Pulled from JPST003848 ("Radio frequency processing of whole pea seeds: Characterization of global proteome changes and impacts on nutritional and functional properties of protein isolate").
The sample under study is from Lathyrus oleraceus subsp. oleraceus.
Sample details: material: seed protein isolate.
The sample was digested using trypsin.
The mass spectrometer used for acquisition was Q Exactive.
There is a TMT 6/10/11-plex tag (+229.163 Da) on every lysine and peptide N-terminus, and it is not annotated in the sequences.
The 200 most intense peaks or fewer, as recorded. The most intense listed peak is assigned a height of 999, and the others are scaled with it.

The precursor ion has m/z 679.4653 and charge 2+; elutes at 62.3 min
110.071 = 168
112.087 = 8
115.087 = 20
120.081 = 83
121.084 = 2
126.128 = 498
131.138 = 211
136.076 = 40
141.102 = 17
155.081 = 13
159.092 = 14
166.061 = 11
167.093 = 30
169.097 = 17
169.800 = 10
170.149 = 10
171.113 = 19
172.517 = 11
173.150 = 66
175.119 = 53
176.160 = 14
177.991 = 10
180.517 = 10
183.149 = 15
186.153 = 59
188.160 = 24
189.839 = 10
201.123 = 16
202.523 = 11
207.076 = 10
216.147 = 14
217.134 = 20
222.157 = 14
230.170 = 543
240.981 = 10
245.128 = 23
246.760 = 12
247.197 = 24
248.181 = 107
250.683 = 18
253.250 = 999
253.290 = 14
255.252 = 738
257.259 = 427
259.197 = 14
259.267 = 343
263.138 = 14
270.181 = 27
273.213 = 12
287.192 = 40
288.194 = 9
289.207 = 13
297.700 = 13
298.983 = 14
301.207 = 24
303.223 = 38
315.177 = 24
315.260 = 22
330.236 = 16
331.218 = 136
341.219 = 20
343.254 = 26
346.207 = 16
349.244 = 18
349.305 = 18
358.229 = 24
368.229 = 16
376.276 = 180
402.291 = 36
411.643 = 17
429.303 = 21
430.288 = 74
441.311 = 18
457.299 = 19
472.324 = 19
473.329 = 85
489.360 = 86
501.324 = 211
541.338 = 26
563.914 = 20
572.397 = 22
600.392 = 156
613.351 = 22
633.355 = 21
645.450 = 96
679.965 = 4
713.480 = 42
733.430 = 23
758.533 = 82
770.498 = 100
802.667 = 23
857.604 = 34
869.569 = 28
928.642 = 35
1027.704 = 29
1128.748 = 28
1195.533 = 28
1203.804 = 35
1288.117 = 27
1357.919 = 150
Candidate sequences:
#1 TVAVIGVLK, 0.99
Modified residues: only the fixed ones
Calculated mass: 1356.9110 Da
Share of listed intensity explained: 41%
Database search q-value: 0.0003
Protein: Beta-adaptin-like protein (KIW84_050802, A0A9D4WKR5)
Protein's organism: Pisum sativum
Precursor neutral mass: 1356.916 Da
Order not fixed by the main ion series: none
Fragment matches: intact tag at 230.170, reporter at 126.128, b3+ at 501.324, reporter at 131.138, y1+ at 376.276, b4+ at 600.392, p+ at 1357.919, b1+ at 331.218, b6+ at 770.498, y4+ at 645.450, y2+ at 489.360, a3+ at 473.329, y5+ at 758.533, b2+ at 430.288, b5+ at 713.480, a1+ at 303.223, a2+ at 402.291, y7+ at 928.642, y6+ at 857.604, y8+ at 1027.704, b7+ at 869.569, internal VAV at 270.181, a4+ at 572.397, y6++ at 429.303, internal AVIG at 341.219